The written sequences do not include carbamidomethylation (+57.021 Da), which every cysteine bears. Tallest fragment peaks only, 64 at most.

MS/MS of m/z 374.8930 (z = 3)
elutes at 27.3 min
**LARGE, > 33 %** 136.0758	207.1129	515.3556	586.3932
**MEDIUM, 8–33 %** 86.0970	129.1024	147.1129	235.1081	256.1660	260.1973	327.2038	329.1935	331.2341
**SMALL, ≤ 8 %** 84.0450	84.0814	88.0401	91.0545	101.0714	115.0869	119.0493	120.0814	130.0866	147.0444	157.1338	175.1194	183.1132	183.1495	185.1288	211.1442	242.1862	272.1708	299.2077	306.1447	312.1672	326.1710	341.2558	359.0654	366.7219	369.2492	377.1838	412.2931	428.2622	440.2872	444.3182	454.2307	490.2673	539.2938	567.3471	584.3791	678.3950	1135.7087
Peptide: KLPLDQVGPR (prob. 90%)
Monoisotopic mass: 1121.6557 Da | Error: +1.3 ppm | Explained intensity: 12% | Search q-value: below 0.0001 | Organism: Sordaria macrospora | Neutral mass: 1121.657 Da
Annotation:
84.0450	imm. Q-NH3
84.0814	imm. K-NH3
86.0970	imm. L/I
88.0401	imm. D
101.0714	imm. Q
175.1194	y1
242.1862	b2
272.1708	y2
312.1672	y3-NH3
329.1935	y3
428.2622	y4
539.2938	y5-NH3
567.3471	b5
Apparently also in the isolation window: YAALAIK, 2+, precursor 375.23. Ions: y1 147.1129, b2 235.1081, y2 260.1973, b3 306.1447, y3 331.2341, y4 444.3182, b5 490.2673, y5 515.3556, y6 586.3932

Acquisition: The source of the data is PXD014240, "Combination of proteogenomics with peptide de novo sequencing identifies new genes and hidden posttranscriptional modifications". Sample from Sordaria macrospora. Conditions of this sample: strain: R19027 (wild type); genotype: wild type; genome: PRJNA391581; material: mycelium; time: 7 days; medium: BMM liquid medium; method: trypsin digestion, pH 8. The proteins were cleaved with trypsin.